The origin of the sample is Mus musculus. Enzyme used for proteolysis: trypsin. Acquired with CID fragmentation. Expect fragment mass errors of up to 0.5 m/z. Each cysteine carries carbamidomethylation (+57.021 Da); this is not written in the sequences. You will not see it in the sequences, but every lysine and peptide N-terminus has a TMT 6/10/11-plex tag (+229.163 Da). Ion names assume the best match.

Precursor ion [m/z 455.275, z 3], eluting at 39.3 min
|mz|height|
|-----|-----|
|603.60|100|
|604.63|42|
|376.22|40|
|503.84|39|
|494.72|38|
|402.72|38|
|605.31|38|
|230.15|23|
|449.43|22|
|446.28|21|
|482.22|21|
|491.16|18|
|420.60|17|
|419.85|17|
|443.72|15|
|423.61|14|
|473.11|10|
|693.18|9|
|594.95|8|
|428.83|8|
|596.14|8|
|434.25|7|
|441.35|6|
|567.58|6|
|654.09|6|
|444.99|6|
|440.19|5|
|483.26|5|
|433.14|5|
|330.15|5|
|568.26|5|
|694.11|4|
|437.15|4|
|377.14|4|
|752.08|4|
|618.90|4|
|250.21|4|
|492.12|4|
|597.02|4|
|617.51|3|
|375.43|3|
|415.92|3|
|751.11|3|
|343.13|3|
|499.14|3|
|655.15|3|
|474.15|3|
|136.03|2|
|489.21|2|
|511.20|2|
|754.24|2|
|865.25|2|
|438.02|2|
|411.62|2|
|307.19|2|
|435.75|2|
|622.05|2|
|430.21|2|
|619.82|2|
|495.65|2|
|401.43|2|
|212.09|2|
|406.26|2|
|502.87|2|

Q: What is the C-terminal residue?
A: Lysine, written K.

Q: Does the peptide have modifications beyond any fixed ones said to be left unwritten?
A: No, none to report.

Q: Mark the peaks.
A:
  376.22 y1 +K
  491.16 y2 +D
  654.09 y3 +Y
  865.25 y5 +PN
  433.14 y5^2+
  511.20 y6^2+ +R
  343.13 b1 +L
  499.14 b2 +R
  437.15 b5^2+ +PNY
  494.72 b6^2+ +D
  473.11 y2-H2O
  482.22 b2-NH3
  693.18 b4-NH3
  568.26 a3
  449.43 parent-H2O^3+
  136.03 imm(Y)
  377.14 y1 M+1
  483.26 b2-NH3 M+1
  492.12 y2 M+1
  655.15 y3 M+1
  694.11 b4-NH3 M+1

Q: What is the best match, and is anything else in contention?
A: LRPNYDK
Reliability: 98%

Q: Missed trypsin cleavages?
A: No site was missed.

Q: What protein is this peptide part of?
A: HECT-type E3 ubiquitin transferase (Herc1, E9PZP8), residues 3347 to 3353.

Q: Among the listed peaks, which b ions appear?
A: b1, b2, b5 and b6.